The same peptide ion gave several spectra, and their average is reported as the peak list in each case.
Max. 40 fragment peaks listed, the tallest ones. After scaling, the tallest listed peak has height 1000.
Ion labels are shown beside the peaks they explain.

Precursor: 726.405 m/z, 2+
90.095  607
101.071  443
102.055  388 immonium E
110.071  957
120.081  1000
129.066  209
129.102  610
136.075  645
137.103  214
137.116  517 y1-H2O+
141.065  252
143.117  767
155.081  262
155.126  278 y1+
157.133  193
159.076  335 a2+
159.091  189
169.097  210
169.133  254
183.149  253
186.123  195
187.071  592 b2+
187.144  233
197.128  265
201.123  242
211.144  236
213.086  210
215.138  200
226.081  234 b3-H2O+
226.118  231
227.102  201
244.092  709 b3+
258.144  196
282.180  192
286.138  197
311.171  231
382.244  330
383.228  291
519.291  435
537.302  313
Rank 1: GEGIAC(cam)EAVALLIK(+8) 0.60

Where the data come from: The sample originates from Escherichia coli. Fragmentation by HCD.